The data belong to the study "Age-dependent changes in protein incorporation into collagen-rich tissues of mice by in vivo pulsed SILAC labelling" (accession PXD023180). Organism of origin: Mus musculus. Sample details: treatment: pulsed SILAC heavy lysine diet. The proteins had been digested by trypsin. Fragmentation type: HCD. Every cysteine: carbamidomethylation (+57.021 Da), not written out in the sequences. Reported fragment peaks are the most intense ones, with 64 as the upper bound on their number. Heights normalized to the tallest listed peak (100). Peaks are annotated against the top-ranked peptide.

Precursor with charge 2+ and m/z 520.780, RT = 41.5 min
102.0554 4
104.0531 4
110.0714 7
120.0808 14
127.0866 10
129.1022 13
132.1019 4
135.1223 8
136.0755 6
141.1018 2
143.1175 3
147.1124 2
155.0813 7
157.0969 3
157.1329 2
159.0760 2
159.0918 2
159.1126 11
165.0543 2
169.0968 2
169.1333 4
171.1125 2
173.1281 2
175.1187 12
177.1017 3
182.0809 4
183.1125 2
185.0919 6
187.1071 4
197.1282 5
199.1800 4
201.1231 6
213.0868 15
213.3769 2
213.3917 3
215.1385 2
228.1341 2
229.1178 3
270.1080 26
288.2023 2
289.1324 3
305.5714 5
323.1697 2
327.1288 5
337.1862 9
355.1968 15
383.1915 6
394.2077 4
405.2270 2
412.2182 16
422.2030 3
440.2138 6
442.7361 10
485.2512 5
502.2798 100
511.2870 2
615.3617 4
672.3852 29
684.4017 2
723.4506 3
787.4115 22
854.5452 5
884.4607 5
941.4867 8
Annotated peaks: 175.1187 is y1 +R; 405.2270 is y3 +VM; 502.2798 is y4 +P; 615.3617 is y5 +I; 672.3852 is y6 +G; 787.4115 is y7 +D; 394.2077 is y7++; 884.4607 is y8 +P; 442.7361 is y8++; 941.4867 is y9 +G; 157.0969 is b2 +VG; 289.1324 is y2-NH3; 485.2512 is y4-NH3; 129.1022 is a2; 127.0866 is int(GP-CO); 143.1175 is int(GI-CO); 155.0813 is int(GP); 169.1333 is int(PV-CO); 171.1125 is int(GI); 185.0919 is int(PD-CO); 197.1282 is int(PV); 213.0868 is int(PD); 270.1080 is int(GPD); 327.1288 is int(GPDG); 383.1915 is int(PDGI); 104.0531 is immonium M
Matches:
* VGPDGIPVMR: 99%
Modifications: none; Elemental formula: C45H77N13O13S; Explained intensity: 64%; Measured neutral mass: 1039.545 Da